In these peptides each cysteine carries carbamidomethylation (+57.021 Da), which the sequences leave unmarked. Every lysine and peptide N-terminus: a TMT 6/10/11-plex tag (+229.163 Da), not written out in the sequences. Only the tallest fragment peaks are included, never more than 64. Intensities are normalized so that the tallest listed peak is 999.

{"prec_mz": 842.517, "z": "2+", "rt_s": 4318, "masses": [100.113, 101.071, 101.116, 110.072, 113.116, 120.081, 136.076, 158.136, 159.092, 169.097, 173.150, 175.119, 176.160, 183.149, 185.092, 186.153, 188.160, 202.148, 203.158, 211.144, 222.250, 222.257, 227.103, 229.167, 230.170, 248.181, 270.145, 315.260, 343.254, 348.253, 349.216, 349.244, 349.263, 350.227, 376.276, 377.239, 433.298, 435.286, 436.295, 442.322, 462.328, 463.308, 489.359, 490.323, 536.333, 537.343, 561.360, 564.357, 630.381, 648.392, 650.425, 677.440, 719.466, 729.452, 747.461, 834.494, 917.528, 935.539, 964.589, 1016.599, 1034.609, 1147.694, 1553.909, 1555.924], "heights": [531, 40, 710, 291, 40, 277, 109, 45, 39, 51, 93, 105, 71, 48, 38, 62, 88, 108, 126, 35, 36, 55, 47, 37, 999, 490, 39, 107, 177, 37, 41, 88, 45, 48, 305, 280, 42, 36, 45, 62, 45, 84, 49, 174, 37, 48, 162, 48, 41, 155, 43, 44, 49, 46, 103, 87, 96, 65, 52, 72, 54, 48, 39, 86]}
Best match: unidentified

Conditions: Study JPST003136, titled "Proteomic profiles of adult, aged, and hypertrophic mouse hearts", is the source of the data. The biological source of the sample is Mus musculus. Sample conditions: strain: C57BL/6J; material: heart left ventricle. The enzyme used for digestion was trypsin. MS2 spectra: HCD, acquired on Q Exactive.